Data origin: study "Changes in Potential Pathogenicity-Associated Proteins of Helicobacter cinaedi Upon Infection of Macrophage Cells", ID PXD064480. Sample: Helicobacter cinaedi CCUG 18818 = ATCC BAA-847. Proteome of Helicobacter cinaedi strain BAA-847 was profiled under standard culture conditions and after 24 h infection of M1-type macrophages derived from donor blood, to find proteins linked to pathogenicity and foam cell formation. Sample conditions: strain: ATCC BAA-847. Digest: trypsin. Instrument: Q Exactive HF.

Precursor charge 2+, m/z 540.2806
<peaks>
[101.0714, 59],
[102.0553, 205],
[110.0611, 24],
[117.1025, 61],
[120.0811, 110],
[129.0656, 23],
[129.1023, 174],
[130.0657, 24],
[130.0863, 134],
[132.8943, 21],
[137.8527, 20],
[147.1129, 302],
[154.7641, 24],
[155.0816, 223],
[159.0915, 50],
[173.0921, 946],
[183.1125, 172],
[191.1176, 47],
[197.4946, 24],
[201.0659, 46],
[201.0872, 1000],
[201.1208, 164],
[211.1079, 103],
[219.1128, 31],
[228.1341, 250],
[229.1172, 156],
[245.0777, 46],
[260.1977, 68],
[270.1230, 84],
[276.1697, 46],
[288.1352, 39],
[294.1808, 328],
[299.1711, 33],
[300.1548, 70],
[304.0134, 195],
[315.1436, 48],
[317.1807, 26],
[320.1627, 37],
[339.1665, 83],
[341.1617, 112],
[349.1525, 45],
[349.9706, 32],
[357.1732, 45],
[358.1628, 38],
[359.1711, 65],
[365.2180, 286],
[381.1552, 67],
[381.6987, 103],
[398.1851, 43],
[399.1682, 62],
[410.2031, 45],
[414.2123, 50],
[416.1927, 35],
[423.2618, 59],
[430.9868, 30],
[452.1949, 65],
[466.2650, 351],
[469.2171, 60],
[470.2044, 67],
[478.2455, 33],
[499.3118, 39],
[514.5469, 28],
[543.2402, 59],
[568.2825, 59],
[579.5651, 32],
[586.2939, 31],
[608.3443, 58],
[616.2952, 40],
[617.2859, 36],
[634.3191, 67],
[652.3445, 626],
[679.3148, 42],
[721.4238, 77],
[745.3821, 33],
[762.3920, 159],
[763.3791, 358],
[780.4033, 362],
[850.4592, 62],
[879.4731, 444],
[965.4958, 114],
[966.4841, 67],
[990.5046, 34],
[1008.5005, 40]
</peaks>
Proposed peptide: AEVQWTAFK [firm]
Modified residues: none | Theoretical neutral mass: 1078.5447 Da | Cleavages seen: 7 of 8 | Source protein: YceI-like domain protein (HCBAA847_2166, A0AAI8MQV1) | Protein positions: 25-33 | Neutral mass: 1078.547 Da | Stretches of unproven order: A1-E2
Annotated peaks:
- 201.0872: b2
- 173.0921: a2
- 652.3445: y5
- 879.4731: y7
- 780.4033: y6
- 763.3791: y6-NH3
- 466.2650: y4
- 294.1808: y2
- 147.1129: y1
- 365.2180: y3
- 228.1341: int. VQ
- 102.0553: immonium E
- 129.1023: y1-H2O
- 762.3920: y6-H2O
- 130.0863: y1-NH3
- 341.1617: int. WTA-H2O
- 120.0811: immonium F
- 381.6987: y6-H2O++
- 270.1230: int. WT-H2O
- 300.1548: b3
- 359.1711: int. WTA
- 101.0714: immonium Q
- 414.2123: int. VQW
- 159.0915: immonium W
- 315.1436: int. QW
- 191.1176: int. AF-CO
- 276.1697: y2-H2O
- 410.2031: b4-H2O
- 398.1851: int. QWT-H2O
- 288.1352: int. WT
- 320.1627: int. TAF
- 416.1927: int. QWT
- 990.5046: y8-H2O
- 219.1128: int. AF
Likely interfering peptide: LDELNAYIK/2 at m/z 539.79, with b2 229.1172, y2 260.1977, b3 358.1628, y3 423.2618, y6 721.4238, y8 965.4958